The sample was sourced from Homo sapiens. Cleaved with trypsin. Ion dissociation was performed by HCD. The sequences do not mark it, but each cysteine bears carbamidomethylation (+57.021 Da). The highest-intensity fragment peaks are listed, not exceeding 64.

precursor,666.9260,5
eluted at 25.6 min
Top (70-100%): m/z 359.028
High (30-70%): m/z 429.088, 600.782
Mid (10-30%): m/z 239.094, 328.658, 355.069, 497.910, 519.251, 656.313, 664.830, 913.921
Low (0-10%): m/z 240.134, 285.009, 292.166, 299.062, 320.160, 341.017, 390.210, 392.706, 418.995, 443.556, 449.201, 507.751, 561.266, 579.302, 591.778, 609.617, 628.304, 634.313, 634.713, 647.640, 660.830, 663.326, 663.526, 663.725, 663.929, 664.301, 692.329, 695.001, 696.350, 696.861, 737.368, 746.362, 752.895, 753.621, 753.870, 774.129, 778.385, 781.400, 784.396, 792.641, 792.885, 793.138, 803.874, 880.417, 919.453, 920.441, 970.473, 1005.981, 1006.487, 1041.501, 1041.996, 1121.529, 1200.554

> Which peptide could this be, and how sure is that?
#1 YGVEKDKWDKAALGYDYKGETEKHESQR - 99%

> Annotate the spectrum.
  390.210 y3
  519.251 y4
  656.313 y5
  328.658 y5++
  784.396 y6
  392.706 y6++
  507.751 y8++
  1200.554 y10
  600.782 y10++
  664.830 y11++
  443.556 y11+++
  746.362 y12++
  497.910 y12+++
  803.874 y13++
  913.921 y15++
  609.617 y15+++
  970.473 y16++
  1005.981 y17++
  1041.501 y18++
  737.368 y19+++
  880.417 y22+++
  634.313 y27^5
  320.160 b3
  449.201 b4
  692.329 b6
  1006.487 b8
  1121.529 b9
  561.266 b9++
  660.830 b11++
  696.350 b12++
  752.895 b13++
  781.400 b14++
  920.441 b16++
  591.778 y10-H2O++
  292.166 a3
  663.326 p-H2O^5
  663.526 p-NH3^5
  663.725 p-NH3^5 isotope
  663.929 p-NH3^5 2nd isotope
  1041.996 y18++ isotope